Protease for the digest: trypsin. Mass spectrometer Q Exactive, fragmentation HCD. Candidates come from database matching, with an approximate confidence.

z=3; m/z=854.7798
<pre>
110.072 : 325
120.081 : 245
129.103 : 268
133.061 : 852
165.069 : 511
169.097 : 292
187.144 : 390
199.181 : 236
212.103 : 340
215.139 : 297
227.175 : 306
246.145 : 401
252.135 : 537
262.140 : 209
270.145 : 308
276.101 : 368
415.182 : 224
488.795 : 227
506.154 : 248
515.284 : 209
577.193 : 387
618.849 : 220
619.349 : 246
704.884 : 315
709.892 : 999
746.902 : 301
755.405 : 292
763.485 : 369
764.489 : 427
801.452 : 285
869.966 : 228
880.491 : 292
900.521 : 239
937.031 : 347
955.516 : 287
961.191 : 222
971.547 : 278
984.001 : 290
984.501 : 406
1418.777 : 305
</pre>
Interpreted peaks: 262.140 (y2) | 801.452 (y7) | 900.521 (y8) | 971.547 (y9) | 1418.777 (y13) | 709.892 (y13²⁺) | 880.491 (y16²⁺) | 937.031 (y17²⁺) | 276.101 (b2) | 506.154 (b4) | 577.193 (b5) | 129.103 (y1-H2O) | 212.103 (b2-CH4SO) | 415.182 (internal DDAI) | 110.072 (H immonium)
What it could be:
- M[+15.9949]QDDAIIILDPVNHAVIQQGLDK, high
Modifications: oxidation on M1; Theoretical neutral mass: 2561.3159 Da; Intensity explained: 38%; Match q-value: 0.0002; Measured neutral mass: 2561.318 Da